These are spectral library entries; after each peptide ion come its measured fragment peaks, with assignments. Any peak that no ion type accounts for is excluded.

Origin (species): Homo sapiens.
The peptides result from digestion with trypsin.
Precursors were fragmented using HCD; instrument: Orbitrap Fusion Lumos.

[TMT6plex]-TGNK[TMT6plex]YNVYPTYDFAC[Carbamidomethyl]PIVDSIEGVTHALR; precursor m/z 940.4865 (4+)
110.071:9 (immonium H);
120.080:29 (immonium F);
133.043:16 (immonium C(cam));
136.075:14 (immonium Y);
175.119:7 (y1);
183.149:28 (int PI-CO);
211.144:12 (int PI);
230.170:8 (whole tag);
310.213:5 (int PIV);
359.242:4 (y3);
371.176:11 (int C[Carbamidomethyl]PI);
425.241:12 (int PIVD);
477.198:25 (int PTYD);
496.301:6 (y4);
568.828:22 (b6^2);
597.349:13 (y5);
618.362:57 (b7^2);
695.303:4 (int PTYDFA);
699.894:100 (b8^2);
753.437:34 (y7);
753.913:8 (y14^2);
790.432:9 (b10-NH3^2);
798.946:17 (b10^2);
880.482:8 (b11^2);
882.479:37 (y8);
929.487:5 (b12-NH3^2);
937.989:92 (b12^2);
995.561:13 (y9);
1011.522:30 (b13^2);
1038.542:7 (b14-NH3^2);
1047.040:39 (b14^2);
1064.589:4 (y10-H2O);
1082.587:36 (y10);
1127.058:15 (b15^2);
1127.556:30 (b15^2+i);
1136.652:5 (b6);
1180.603:6 (y11-NH3);
1197.623:42 (y11);
1235.722:12 (b7);
1296.687:33 (y12);
1398.775:19 (b8);
1409.760:5 (y13);
1506.827:19 (y14)
Estimated probability: 99%

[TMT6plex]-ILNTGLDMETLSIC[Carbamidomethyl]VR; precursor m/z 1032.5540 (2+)
175.118:17 (y1);
230.169:100 (whole tag);
274.188:8 (y2);
315.259:39 (a1);
343.254:71 (b1);
417.192:10 (y3-NH3);
434.221:11 (y3);
456.338:44 (b2);
547.301:9 (y4);
570.380:23 (b3);
634.327:8 (y5);
671.428:12 (b4);
728.454:17 (b5);
813.538:8 (a6);
841.524:11 (b6);
848.466:20 (y7);
956.558:41 (b7);
1023.546:23 (parent-H2O^2);
1024.046:34 (parent-NH3^2);
1108.550:61 (y9);
1216.644:9 (b9);
1223.578:16 (y10);
1317.681:10 (b10);
1336.660:11 (y11);
1393.674:31 (y12);
1494.716:17 (y13);
1608.769:22 (y14);
1721.879:14 (y15)
Estimated probability: 99%

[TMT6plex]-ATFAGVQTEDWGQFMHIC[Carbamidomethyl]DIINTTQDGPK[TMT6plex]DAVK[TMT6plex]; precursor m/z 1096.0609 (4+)
110.071:13 (immonium H);
120.080:6 (immonium F);
159.091:13 (immonium W);
230.170:22 (whole tag);
301.207:6 (b1);
376.276:23 (y1);
382.193:5 (int MHI);
402.254:5 (b2);
546.381:21 (y3);
549.324:6 (b3);
558.364:6 (y6^2);
586.874:100 (y7^2);
620.358:14 (b4);
643.396:5 (y4-H2O);
677.382:13 (b5);
758.944:6 (y10^2);
776.447:19 (b6);
828.454:15 (y18^3);
866.484:12 (y12^2);
904.507:16 (b7);
979.565:12 (y14^2);
1018.483:14 (b16^2);
1044.872:5 (y23^3);
1045.201:12 (y23^3+i);
1075.016:6 (b17^2);
1091.563:6 (parent-H2O^4);
1091.806:14 (parent-NH3^4);
1092.062:9 (parent-NH3^4+i);
1108.586:6 (y16-NH3^2);
1117.098:32 (y16^2);
1134.597:9 (b9);
1212.550:15 (b19^2);
1242.178:11 (y18^2);
1249.625:32 (b10)
Estimated probability: 99%